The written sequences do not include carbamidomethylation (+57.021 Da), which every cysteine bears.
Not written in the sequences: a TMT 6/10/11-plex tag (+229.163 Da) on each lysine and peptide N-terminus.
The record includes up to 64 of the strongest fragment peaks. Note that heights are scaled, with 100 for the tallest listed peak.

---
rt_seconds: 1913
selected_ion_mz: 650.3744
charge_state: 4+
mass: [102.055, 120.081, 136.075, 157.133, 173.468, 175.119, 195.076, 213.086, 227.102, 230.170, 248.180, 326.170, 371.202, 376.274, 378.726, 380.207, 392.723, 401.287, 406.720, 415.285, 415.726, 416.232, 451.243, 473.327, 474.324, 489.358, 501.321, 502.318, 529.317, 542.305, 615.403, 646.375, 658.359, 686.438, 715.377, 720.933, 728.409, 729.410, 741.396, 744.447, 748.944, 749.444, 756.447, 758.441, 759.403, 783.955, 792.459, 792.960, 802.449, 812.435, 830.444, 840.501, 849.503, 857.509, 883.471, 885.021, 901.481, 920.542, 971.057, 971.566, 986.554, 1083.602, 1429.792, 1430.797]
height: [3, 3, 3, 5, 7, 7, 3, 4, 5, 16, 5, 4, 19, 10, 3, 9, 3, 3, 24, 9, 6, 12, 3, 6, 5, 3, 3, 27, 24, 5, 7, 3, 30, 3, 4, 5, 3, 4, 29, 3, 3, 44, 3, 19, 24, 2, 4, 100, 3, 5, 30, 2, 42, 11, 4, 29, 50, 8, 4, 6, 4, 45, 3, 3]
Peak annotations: 175.119 y1 +R | 401.287 y3 +LL | 758.441 y6 +VEE | 857.509 y7 +V | 986.554 y8 +E | 1083.602 y9 +P | 542.305 y9++ | 720.933 y10++ +K | 749.444 y11++ +G | 792.960 y12++ +S | 849.503 y13++ +I | 885.021 y14++ +A | 920.542 y15++ +A | 971.057 y16++ +T | 416.232 b2 +DA | 529.317 b3 +I | 658.359 b4 +E | 759.403 b5 +T | 830.444 b6 +A | 901.481 b7 +A | 783.955 y12-H2O++ | 840.501 y13-H2O++ | 741.396 b5-H2O | 812.435 b6-H2O | 883.471 b7-H2O | 501.321 a3 | 802.449 a6 | 227.102 int PE | 326.170 int PEV | 415.285 int GK | 502.318 int SGK | 615.403 int ISGK | 102.055 E immonium | 230.170 intact tag | 971.566 y16++ M+1
Putative IDs:
- DAIETAAISGKPEVVEELLR (99%)
PTMs: only the fixed ones
Calculated monoisotopic mass: 2597.4682 Da
Intensity explained: 80%
Backbone bonds with an ion: 15 of 19
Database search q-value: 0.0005
Protein: Clathrin heavy chain (CTHT_0072960, G0SHQ1)
Location: 1544-1563
Organism: Chaetomium thermophilum

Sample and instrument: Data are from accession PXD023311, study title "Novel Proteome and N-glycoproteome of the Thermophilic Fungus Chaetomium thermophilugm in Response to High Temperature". Sample source (organism): Thermochaetoides thermophila. Sample details: strain: CGMCC 3.17990; material: mycelium; medium: CCM medium; time: 3 days growth; temperature: 30, 50 and 55 °C mixed in one TMT set; fraction: 16. Cleaved with trypsin. Instrument: Q Exactive Plus, HCD.